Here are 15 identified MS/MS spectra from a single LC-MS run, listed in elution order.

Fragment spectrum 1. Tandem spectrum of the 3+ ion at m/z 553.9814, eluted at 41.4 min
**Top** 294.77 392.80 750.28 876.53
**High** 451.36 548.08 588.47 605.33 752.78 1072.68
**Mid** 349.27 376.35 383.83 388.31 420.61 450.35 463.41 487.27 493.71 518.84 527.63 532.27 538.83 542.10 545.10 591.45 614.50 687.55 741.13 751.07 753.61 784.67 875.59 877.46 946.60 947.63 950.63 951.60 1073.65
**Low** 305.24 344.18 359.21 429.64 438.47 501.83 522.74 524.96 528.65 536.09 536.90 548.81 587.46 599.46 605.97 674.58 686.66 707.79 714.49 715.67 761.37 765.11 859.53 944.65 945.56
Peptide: [TMTpro]-ASPNSDPVHK[TMTpro] [99%]
Modified residues: a TMTpro tag on the N-terminus and a TMTpro tag on K10 | Chemical formula: C60[13C]14H120N16[15N]4O22 | Precursor error: -0.8 ppm | Explained intensity: 60% | Bonds covered: 8 of 9 | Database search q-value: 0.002 | Organism: Streptomyces venezuelae | Termini: one end was not made by the enzyme
Marked peaks: 294.77 (y2++), 376.35 (b1), 392.80 (y4++), 450.35 (y5++), 451.36 (y1), 463.41 (b2), 487.27 (b7++), 548.08 (p-H2O+++), 588.47 (y2), 599.46 (y8++), 605.33 (b9++), 674.58 (b4), 687.55 (y3), 784.67 (y4), 859.53 (b6-NH3), 876.53 (b6), 877.46 (b6 M+1), 1072.68 (b8), 1073.65 (b8 M+1)

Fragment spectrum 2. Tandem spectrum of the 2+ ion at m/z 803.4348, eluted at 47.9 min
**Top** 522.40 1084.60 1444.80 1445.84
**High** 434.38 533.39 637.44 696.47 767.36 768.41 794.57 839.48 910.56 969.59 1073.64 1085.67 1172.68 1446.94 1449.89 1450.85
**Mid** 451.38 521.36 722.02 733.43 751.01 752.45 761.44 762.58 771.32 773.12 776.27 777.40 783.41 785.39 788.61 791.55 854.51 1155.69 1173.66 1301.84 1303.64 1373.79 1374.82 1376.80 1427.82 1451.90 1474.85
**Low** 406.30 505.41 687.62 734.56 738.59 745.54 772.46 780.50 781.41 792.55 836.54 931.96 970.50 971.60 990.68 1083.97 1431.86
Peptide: [TMTpro]-EVYASDDAK[TMTpro] [99%]
Modified residues: a TMTpro tag on the N-terminus and a TMTpro tag on K9 | Chemical formula: C58[13C]14H114N12[15N]4O24 | Precursor error: +0.5 ppm | Explained intensity: 51% | Bonds covered: 8 of 8 | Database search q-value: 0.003 | Organism: Streptomyces venezuelae | Termini: one end was not made by the enzyme
Marked peaks: 406.30 (a1), 434.38 (b1 or y1-NH3), 451.38 (y1), 522.40 (y2), 533.39 (b2), 637.44 (y3), 696.47 (b3), 752.45 (y4), 767.36 (b4), 794.57 (p-H2O++), 836.54 (b5-H2O), 839.48 (y5), 854.51 (b5), 910.56 (y6), 969.59 (b6), 970.50 (b6 M+1), 1073.64 (y7), 1084.60 (b7), 1085.67 (b7 M+1), 1155.69 (b8 or y8-NH3), 1172.68 (y8), 1173.66 (y8 M+1)

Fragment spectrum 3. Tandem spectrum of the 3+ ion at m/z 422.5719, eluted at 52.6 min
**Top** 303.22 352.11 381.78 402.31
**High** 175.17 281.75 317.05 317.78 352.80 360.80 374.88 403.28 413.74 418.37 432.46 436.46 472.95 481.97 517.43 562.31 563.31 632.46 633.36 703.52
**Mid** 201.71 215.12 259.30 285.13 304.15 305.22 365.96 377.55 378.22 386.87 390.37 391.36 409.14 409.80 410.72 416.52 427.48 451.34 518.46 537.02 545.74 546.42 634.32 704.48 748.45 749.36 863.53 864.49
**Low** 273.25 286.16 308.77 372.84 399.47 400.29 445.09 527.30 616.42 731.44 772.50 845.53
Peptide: [TMTpro]-LVDAC[Carbamidomethyl]VQR selected as M+1 [99%]
Modified residues: a TMTpro tag on the N-terminus and carbamidomethylation on C5 | Chemical formula: C47[13C]7H94N14[15N]2O16S | Explained intensity: 65% | Bonds covered: 7 of 7 | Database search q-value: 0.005
Marked peaks: 175.17 (y1), 201.71 (y3++), 281.75 (y4++), 303.22 (y2), 317.05 (y5++ or b3++), 352.11 (b4++), 374.88 (y6++), 390.37 (a1), 402.31 (y3), 403.28 (y3 M+1), 418.37 (b1), 432.46 (b5++), 472.95 (b6-H2O++), 481.97 (b6++), 517.43 (b2), 518.46 (b2 M+1), 537.02 (b7-H2O++), 545.74 (b7++), 562.31 (y4), 563.31 (y4 M+1), 632.46 (b3), 703.52 (b4), 748.45 (y6), 749.36 (y6 M+1), 845.53 (b5-H2O), 863.53 (b5), 864.49 (b5 M+1)

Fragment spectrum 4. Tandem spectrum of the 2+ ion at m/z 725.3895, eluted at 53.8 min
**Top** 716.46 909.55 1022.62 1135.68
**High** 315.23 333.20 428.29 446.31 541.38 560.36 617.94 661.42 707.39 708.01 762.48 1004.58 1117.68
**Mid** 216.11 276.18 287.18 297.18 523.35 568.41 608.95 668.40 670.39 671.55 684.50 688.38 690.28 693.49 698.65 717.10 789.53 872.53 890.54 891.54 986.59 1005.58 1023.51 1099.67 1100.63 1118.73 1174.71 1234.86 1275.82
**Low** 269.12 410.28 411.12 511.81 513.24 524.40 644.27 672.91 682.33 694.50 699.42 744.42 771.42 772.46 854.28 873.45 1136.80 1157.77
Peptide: NTVIIM[Oxidation]TTNLGTR [99%]
Modified residues: oxidation on M6 | Chemical formula: C60H108N18O21S | Precursor error: -0.9 ppm | Explained intensity: 85% | Bonds covered: 12 of 12
Marked peaks: 216.11 (b2), 276.18 (y2), 287.18 (a3), 297.18 (b3-H2O), 315.23 (b3), 333.20 (y3), 410.28 (b4-H2O), 428.29 (b4), 446.31 (y4), 511.81 (y9++), 523.35 (b5-H2O), 541.38 (b5), 560.36 (y5), 568.41 (y10++), 608.95 (y11-H2O++), 617.94 (y11++), 661.42 (y6), 668.40 (y12++), 670.39 (b6-H2O), 671.55 (b6-NH3), 688.38 (b6), 716.46 (p-H2O++), 744.42 (y7-H2O), 762.48 (y7), 771.42 (b7-H2O), 772.46 (b7-NH3), 789.53 (b7), 872.53 (b8-H2O), 890.54 (b8), 909.55 (y8), 986.59 (b9-H2O), 1004.58 (b9), 1022.62 (y9), 1023.51 (y9 M+1), 1099.67 (b10-H2O), 1100.63 (b10-NH3), 1117.68 (b10), 1135.68 (y10), 1136.80 (y10 M+1), 1157.77 (b11-NH3), 1174.71 (b11), 1234.86 (y11), 1275.82 (b12)

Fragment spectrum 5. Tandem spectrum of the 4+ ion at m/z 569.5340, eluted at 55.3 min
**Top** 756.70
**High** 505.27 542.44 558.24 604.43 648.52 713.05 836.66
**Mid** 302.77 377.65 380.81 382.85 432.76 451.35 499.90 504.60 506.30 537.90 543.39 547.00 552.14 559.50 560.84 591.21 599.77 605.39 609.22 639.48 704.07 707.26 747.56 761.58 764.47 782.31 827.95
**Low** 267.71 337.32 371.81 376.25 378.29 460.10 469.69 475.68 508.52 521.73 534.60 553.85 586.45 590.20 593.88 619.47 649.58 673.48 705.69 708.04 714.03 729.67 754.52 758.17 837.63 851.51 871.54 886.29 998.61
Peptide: [TMTpro]-AEVC[Carbamidomethyl]SEC[Carbamidomethyl]HPFYT[Dehydrated]GK[TMTpro] [85%]
Modified residues: a TMTpro tag on the N-terminus, carbamidomethylation on C4, carbamidomethylation on C7, dehydration on T12 and a TMTpro tag on K14 | Chemical formula: C88[13C]14H153N21[15N]4O29S2 | Precursor error: +0.5 ppm | Explained intensity: 65% | Bonds covered: 10 of 13 | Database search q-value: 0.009 | Organism: Streptomyces venezuelae
Marked peaks: 302.77 (b3++), 376.25 (b1), 432.76 (y8+++), 451.35 (y1), 499.90 (y6++), 504.60 (y10+++), 505.27 (b2), 506.30 (b2 M+1), 508.52 (y2), 558.24 (y11+++), 559.50 (y7-H2O++), 591.21 (y3 or y12+++), 604.43 (b3), 605.39 (b3 M+1), 648.52 (y8++), 713.05 (y9++), 756.70 (y10++), 761.58 (b10++), 764.47 (b4), 836.66 (y11++), 998.61 (y6)

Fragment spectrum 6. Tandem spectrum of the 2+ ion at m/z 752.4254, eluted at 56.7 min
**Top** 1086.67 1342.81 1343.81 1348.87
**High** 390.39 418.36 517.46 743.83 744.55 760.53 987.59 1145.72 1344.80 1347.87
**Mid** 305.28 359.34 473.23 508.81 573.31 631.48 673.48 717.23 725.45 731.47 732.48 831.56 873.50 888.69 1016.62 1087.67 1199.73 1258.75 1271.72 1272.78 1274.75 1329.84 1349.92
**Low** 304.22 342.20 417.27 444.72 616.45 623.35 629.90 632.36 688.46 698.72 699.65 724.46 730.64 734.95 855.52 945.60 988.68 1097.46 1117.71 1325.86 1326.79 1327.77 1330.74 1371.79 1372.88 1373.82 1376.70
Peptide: [TMTpro]-IVNQ[Deamidated]AGGAELAR [95%]
Modified residues: a TMTpro tag on the N-terminus and deamidation on Q4 | Chemical formula: C58[13C]7H111N17[15N]2O21 | Precursor error: -1.0 ppm | Explained intensity: 52% | Bonds covered: 11 of 11 | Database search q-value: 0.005 | Organism: Streptomyces venezuelae
Marked peaks: 359.34 (y3), 390.39 (a1), 418.36 (b1), 517.46 (b2), 616.45 (y6), 631.48 (b3), 632.36 (b3 M+1), 673.48 (y7), 732.48 (a4), 743.83 (p-H2O++), 744.55 (y8), 760.53 (b4), 831.56 (b5), 855.52 (y9-H2O), 873.50 (y9), 888.69 (b6), 945.60 (b7), 987.59 (y10), 1016.62 (b8), 1086.67 (y11), 1087.67 (y11 M+1), 1117.71 (a9), 1145.72 (b9), 1258.75 (b10), 1329.84 (b11), 1330.74 (b11 M+1)

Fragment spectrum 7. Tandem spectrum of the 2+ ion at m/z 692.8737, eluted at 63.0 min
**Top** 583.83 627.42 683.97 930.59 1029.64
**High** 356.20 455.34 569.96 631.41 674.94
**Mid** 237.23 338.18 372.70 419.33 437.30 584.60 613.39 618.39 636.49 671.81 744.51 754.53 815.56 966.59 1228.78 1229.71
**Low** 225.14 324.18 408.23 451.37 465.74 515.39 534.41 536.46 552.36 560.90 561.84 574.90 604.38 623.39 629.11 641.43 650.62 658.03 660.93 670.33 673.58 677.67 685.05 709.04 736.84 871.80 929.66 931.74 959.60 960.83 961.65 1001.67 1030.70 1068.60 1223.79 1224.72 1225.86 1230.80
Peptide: [TMTpro]-NPDLADVHSL [99%]
Modified residues: a TMTpro tag on the N-terminus | Chemical formula: C54[13C]7H98N14[15N]2O20 | Precursor error: +0.7 ppm | Explained intensity: 80% | Bonds covered: 8 of 9 | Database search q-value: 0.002 | Organism: Streptomyces venezuelae | Termini: one end was not made by the enzyme
Marked peaks: 338.18 (y3-H2O), 356.20 (y3), 419.33 (b1), 437.30 (y4-H2O), 455.34 (y4), 583.83 (b8++), 613.39 (b3-H2O), 618.39 (b9-H2O++), 627.42 (b9++), 631.41 (b3), 641.43 (y6), 683.97 (p-H2O++), 744.51 (b4), 754.53 (y7), 815.56 (b5), 930.59 (b6), 931.74 (b6 M+1), 966.59 (y9), 1029.64 (b7), 1030.70 (b7 M+1)

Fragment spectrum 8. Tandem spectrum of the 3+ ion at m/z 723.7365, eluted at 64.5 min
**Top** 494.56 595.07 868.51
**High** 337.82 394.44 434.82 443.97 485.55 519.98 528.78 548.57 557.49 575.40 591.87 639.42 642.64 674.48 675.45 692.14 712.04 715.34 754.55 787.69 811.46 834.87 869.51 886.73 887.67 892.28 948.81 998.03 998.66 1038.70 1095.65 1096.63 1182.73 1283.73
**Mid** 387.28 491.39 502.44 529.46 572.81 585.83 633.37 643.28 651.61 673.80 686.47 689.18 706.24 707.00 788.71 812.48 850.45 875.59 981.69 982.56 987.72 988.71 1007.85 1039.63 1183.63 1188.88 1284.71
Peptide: [TMTpro]-AQAVIVTSGGIGGN[Deamidated]HDLVR [98%]
Modified residues: a TMTpro tag on the N-terminus and deamidation on N14 | Chemical formula: C87[13C]7H158N26[15N]2O30 | Precursor error: +0.1 ppm | Explained intensity: 80% | Bonds covered: 16 of 18 | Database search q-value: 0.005
Marked peaks: 387.28 (y3), 394.44 (b5++), 443.97 (b6++), 491.39 (y9++), 494.56 (b7++), 502.44 (y4), 519.98 (y10++), 548.57 (y11++), 557.49 (b9-H2O++ or b3-H2O), 575.40 (b3), 591.87 (y12++), 595.07 (b10++), 639.42 (y5), 642.64 (y13++ or b11-H2O++), 651.61 (b11++), 674.48 (b4), 675.45 (b4 M+1), 692.14 (y14++), 754.55 (y6), 787.69 (b5), 788.71 (b5 M+1), 811.46 (y7), 812.48 (y7 M+1), 834.87 (b15++), 850.45 (y8-H2O), 868.51 (y8), 869.51 (y8 M+1), 886.73 (b6), 887.67 (b6 M+1), 892.28 (b16++), 948.81 (b17++), 981.69 (y9), 982.56 (y9 M+1), 987.72 (b7), 988.71 (b7 M+1), 998.03 (b18++), 1038.70 (y10), 1039.63 (y10 M+1), 1095.65 (y11), 1096.63 (y11 M+1), 1182.73 (y12), 1183.63 (y12 M+1), 1188.88 (b10), 1283.73 (y13), 1284.71 (y13 M+1)

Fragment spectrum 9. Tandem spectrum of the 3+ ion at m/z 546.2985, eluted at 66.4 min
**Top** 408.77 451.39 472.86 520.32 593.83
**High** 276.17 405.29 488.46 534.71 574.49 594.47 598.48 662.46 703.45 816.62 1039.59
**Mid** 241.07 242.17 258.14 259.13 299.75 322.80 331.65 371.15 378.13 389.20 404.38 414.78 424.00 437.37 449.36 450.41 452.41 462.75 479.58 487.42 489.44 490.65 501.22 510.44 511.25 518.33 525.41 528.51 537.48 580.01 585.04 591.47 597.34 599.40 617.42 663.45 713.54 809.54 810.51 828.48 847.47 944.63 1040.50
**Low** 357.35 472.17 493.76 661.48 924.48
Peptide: [TMTpro]-GQTAFDDFK[TMTpro] [99%]
Modified residues: a TMTpro tag on the N-terminus and a TMTpro tag on K9 | Chemical formula: C62[13C]14H115N13[15N]4O22 | Precursor error: -1.0 ppm | Explained intensity: 50% | Bonds covered: 6 of 8 | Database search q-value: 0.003 | Organism: Streptomyces venezuelae | Termini: one end was not made by the enzyme
Marked peaks: 299.75 (y2++), 322.80 (b4-H2O++), 331.65 (b4++), 357.35 (y3++), 405.29 (b5++), 414.78 (y4++), 451.39 (y1), 452.41 (y1 M+1), 462.75 (b6++), 488.46 (y5++), 511.25 (b7-H2O++), 520.32 (b7++), 574.49 (y7++ or b3-NH3), 585.04 (b8-H2O++), 591.47 (b3), 593.83 (b8++), 598.48 (y2), 599.40 (y2 M+1), 662.46 (b4), 663.45 (b4 M+1), 713.54 (y3), 809.54 (b5), 828.48 (y4), 924.48 (b6), 1039.59 (b7), 1040.50 (b7 M+1)

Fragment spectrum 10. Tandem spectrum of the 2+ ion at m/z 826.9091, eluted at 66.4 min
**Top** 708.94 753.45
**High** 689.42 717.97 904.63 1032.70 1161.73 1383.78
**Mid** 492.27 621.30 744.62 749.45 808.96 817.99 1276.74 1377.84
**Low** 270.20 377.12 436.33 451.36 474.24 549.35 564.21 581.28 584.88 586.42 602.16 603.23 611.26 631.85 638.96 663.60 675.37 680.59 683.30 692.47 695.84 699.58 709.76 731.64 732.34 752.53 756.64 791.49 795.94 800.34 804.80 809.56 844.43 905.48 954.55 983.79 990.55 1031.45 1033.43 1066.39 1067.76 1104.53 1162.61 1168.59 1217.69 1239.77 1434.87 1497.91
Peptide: [TMTpro]-MINQIQEDTGAE [99%]
Modified residues: a TMTpro tag on the N-terminus | Chemical formula: C62[13C]7H114N16[15N]2O26S | Precursor error: -0.7 ppm | Explained intensity: 30% | Bonds covered: 9 of 11 | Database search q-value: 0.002 | Organism: Streptomyces venezuelae | Termini: one end was not made by the enzyme
Marked peaks: 377.12 (y4), 436.33 (b1), 474.24 (y5-H2O), 492.27 (y5), 549.35 (b2), 603.23 (y6-H2O), 621.30 (y6), 749.45 (y7), 791.49 (b4), 817.99 (p-H2O++), 844.43 (y8-H2O), 904.63 (b5), 905.48 (b5 M+1), 1032.70 (b6), 1104.53 (y10), 1161.73 (b7), 1162.61 (b7 M+1), 1217.69 (y11), 1276.74 (b8), 1377.84 (b9), 1434.87 (b10)

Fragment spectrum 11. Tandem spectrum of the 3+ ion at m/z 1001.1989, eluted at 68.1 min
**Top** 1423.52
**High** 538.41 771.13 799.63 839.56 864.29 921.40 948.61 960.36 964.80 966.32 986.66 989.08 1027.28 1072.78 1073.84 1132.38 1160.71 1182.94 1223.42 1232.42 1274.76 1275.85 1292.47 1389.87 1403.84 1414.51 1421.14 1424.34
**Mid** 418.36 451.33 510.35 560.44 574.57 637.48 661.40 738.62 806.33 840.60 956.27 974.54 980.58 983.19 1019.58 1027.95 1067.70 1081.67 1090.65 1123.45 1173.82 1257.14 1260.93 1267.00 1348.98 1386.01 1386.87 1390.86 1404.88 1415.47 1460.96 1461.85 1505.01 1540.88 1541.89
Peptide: [TMTpro]-IAATATDAAGLEAHENSSFTTVSK[TMTpro] selected as M+1 [99%]
Modified residues: a TMTpro tag on the N-terminus and a TMTpro tag on K24 | Chemical formula: C117[13C]14H212N30[15N]4O45 | Explained intensity: 56% | Bonds covered: 18 of 23 | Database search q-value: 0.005 | Organism: Streptomyces venezuelae
Marked peaks: 418.36 (b1), 451.33 (y1), 538.41 (y2), 560.44 (b3), 637.48 (y3), 661.40 (b4), 738.62 (y4), 771.13 (y11++), 799.63 (b14++), 806.33 (y12++), 839.56 (y5), 840.60 (y5 M+1), 864.29 (b15++), 948.61 (b7), 956.27 (y15++), 964.80 (b17++), 986.66 (y6), 1019.58 (b8), 1027.28 (y17++), 1081.67 (b19++), 1090.65 (b9), 1132.38 (b20++), 1160.71 (y8), 1173.82 (b21-H2O++), 1182.94 (b21++), 1223.42 (b22-H2O++), 1232.42 (b22++), 1274.76 (y9), 1292.47 (y23++), 1389.87 (b12), 1390.86 (b12 M+1), 1403.84 (y10), 1404.88 (y10 M+1), 1460.96 (b13), 1461.85 (b13 M+1), 1540.88 (y11), 1541.89 (y11 M+1)

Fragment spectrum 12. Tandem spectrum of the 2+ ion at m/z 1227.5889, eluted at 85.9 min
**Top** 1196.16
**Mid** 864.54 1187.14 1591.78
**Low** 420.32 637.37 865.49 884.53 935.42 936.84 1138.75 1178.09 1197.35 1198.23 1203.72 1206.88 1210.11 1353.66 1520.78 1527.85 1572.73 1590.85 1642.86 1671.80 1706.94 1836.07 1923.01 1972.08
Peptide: [TMTpro]-DLSEDASTETAM[Oxidation]VFGELYR [90%]
Modified residues: a TMTpro tag on the N-terminus and oxidation on M12 | Chemical formula: C99[13C]7H165N23[15N]2O39S | Precursor error: +1.6 ppm | Explained intensity: 7% | Bonds covered: 4 of 18 | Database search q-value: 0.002 | Termini: one end was not made by the enzyme
Marked peaks: 420.32 (b1), 637.37 (y5), 864.54 (b5), 1353.66 (b10), 1590.85 (y14)

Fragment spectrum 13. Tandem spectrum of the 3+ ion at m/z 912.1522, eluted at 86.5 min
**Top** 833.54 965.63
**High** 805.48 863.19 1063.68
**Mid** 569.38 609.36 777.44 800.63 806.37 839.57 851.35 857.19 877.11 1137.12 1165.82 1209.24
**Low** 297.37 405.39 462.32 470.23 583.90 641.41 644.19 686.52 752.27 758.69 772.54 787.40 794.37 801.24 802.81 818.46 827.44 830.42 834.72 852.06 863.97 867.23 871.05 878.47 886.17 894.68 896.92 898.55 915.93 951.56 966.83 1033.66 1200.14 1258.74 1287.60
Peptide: [TMTpro]-K[TMTpro]AGTTVDFDGTEVPVFGSVAE [99%]
Modified residues: a TMTpro tag on the N-terminus and a TMTpro tag on K1 | Chemical formula: C110[13C]14H194N24[15N]4O40 | Precursor error: -0.4 ppm | Explained intensity: 56% | Bonds covered: 8 of 20 | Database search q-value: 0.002 | Organism: Streptomyces venezuelae | Termini: one end was not made by the enzyme
Marked peaks: 462.32 (y5), 609.36 (y6), 641.41 (b7++), 772.54 (b9++), 805.48 (y8), 806.37 (y8 M+1), 965.63 (b13++), 1063.68 (b15++), 1137.12 (b16++), 1165.82 (b17++), 1200.14 (b18-H2O++), 1209.24 (b18++), 1258.74 (b19++)

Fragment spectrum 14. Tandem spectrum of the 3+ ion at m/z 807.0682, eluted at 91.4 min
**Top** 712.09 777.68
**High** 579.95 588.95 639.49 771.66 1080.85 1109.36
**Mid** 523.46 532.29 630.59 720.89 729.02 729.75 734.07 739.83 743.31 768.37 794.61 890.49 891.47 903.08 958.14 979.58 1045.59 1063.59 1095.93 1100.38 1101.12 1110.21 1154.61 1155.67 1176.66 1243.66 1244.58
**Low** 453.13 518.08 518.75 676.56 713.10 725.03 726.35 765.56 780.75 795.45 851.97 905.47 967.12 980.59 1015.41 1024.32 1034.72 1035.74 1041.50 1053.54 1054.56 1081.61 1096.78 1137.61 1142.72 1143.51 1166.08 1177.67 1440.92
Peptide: [TMTpro]-INEDEGTITYFDTENIGIA [90%]
Modified residues: a TMTpro tag on the N-terminus | Chemical formula: C100[13C]7H164N22[15N]2O39 | Precursor error: +2.7 ppm | Explained intensity: 43% | Bonds covered: 10 of 18 | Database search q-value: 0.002 | Organism: Streptomyces venezuelae | Termini: one end was not made by the enzyme
Marked peaks: 588.95 (b8++), 630.59 (b9-H2O++), 639.49 (b9++), 712.09 (b10-H2O++), 794.61 (b11++), 851.97 (b12++), 905.47 (b5), 967.12 (b14++), 979.58 (y9), 980.59 (y9 M+1), 1045.59 (b7-H2O), 1063.59 (b7), 1080.85 (b16++), 1100.38 (b17-H2O++), 1109.36 (b17++), 1142.72 (y10), 1176.66 (b8), 1177.67 (b8 M+1), 1243.66 (y11), 1244.58 (y11 M+1), 1440.92 (b10)

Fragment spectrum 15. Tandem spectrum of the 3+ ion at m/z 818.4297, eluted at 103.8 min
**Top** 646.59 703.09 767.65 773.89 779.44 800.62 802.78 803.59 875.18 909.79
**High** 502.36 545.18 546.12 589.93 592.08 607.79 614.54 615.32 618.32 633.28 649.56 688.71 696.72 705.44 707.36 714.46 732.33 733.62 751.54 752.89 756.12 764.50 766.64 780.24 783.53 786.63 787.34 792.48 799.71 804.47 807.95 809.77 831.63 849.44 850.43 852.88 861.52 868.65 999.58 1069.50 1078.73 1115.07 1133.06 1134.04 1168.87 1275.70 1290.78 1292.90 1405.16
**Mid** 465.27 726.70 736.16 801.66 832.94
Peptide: [TMTpro]-LSFEQGVLILEAGSSDDAQAV [90%]
Modified residues: a TMTpro tag on the N-terminus | Chemical formula: C101[13C]7H174N24[15N]2O38 | Precursor error: +0.6 ppm | Explained intensity: 28% | Bonds covered: 10 of 20 | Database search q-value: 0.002 | Termini: one end was not made by the enzyme
Marked peaks: 618.32 (y6), 703.09 (b10++), 705.44 (y7), 767.65 (b11++), 792.48 (y8), 831.63 (b13++), 849.44 (y9), 875.18 (b14++), 909.79 (b5 or b15-H2O++), 1069.50 (b18++), 1133.06 (b19++), 1168.87 (b20++), 1275.70 (y13)

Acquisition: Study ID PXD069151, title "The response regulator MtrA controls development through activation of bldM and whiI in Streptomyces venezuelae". The material is from Streptomyces venezuelae. The study asks how the response regulator MtrA controls development in Streptomyces venezuelae, whose deletion mutant is bald on R2YE but sporulates on MYM agar. Wild-type and mtrA deletion strains were grown on MYM or R2YE (without glucose) agar and compared by TMT-multiplexed proteomics. Mycelium from 5-day agar colonies lysed (SDS, French press, boiling), methanol/chloroform precipitated, trypsin digested, TMT16plex (12 channels) labelled, pooled, high-pH reversed-phase fractionated, analysed on Orbitrap Eclipse with RTS. Recorded for this sample: strain: NRRL B-65442; material: mycelium from agar colonies; time: 5 days; mixed channels: wild type and mtrA deletion, each on MYM agar and R2YE agar; genome: NZ_CP018074.1. The protein sample was treated with trypsin for digestion. Acquired on Orbitrap Eclipse with CID. Fragment tolerance: 0.5 m/z.